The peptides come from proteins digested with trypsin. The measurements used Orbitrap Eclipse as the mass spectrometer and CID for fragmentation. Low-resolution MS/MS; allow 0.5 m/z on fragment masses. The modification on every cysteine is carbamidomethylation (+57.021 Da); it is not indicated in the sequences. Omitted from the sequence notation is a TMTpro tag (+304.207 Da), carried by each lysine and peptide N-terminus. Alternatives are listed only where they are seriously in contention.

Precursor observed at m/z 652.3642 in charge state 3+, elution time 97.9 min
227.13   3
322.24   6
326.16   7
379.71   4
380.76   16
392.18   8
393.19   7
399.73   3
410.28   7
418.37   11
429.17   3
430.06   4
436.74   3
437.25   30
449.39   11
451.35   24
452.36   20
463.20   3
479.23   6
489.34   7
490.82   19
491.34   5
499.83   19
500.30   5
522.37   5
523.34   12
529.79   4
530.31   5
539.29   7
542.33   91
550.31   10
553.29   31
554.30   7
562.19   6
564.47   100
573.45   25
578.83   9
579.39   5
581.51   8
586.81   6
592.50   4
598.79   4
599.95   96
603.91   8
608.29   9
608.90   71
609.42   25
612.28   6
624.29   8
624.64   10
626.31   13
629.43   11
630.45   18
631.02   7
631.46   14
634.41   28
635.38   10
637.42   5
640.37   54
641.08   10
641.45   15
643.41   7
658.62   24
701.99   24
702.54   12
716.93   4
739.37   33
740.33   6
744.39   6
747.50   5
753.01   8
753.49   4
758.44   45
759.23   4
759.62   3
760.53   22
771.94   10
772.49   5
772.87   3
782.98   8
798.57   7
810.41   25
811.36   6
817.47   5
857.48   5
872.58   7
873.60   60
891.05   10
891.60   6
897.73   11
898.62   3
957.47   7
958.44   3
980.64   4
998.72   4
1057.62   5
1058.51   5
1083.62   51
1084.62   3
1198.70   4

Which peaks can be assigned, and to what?
mz,ion
322.24,y2+
418.37,b1+
449.39,b6++
479.23,y8++
499.83,b7++
529.79,y9++
553.29,y4+
554.30,y4+ 13C
564.47,b8-H2O++
573.45,b8++
579.39,y10++
599.95,b9-H2O++
608.90,b9++
630.45,b3+
640.37,y5+
658.62,b10++
701.99,b11++
739.37,y6+
740.33,y6+ 13C
760.53,y14-H2O++
798.57,b5+
810.41,y7+
811.36,y7+ 13C
817.47,b13++
891.05,b14++
897.73,b6+
898.62,b6+ 13C
957.47,y8+
958.44,y8+ 13C
998.72,b7+
1058.51,y9+

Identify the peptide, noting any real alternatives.
LVIPAVTFAVSCAM[Oxidation]R
Match confidence: confident

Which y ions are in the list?
y2, y4, y5, y6, y7, y8, y9 and y10.